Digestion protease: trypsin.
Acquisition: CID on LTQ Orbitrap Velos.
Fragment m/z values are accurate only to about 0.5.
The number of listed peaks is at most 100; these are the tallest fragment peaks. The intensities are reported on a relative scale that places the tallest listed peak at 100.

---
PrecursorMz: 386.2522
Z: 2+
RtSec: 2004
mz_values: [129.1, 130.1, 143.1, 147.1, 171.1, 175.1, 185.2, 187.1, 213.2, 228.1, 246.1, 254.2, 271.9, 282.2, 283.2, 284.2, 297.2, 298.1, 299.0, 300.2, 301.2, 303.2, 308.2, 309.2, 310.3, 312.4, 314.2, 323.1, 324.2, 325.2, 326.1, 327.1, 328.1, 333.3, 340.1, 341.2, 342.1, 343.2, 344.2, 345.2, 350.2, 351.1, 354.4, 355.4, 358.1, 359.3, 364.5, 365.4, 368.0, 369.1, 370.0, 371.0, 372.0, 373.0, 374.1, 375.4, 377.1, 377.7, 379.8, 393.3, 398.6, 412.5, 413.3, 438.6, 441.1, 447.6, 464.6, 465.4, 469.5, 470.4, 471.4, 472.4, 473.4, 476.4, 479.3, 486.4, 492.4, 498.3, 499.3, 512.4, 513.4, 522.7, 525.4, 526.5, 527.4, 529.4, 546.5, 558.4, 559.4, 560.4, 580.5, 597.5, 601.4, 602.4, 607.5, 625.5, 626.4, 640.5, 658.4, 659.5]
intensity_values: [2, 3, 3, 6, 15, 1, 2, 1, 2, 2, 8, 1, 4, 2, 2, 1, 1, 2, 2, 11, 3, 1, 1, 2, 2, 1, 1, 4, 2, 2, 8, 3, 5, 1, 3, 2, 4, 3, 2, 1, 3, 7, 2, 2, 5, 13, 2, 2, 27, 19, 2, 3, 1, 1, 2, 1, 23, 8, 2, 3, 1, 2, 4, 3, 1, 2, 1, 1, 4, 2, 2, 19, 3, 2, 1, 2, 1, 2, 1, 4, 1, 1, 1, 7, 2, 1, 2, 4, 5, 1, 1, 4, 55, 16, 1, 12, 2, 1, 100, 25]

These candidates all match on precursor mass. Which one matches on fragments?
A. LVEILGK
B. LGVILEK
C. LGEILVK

Candidate C. Matched b and y ions by option: 6 for A, 6 for B and 12 for C.

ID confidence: 98%
Fragment annotation: 147.1 [y1], 246.1 [y2], 359.3 [y3], 472.4 [y4], 601.4 [y5], 658.4 [y6], 171.1 [b2], 300.2 [b3], 413.3 [b4], 526.5 [b5], 625.5 [b6], 129.1 [y1-H2O], 130.1 [y1-NH3], 143.1 [a2], 377.1 [precursor-H2O++], 473.4 [y4 isotope], 527.4 [b5 isotope], 602.4 [y5 isotope], 626.4 [b6 isotope], 659.5 [y6 isotope]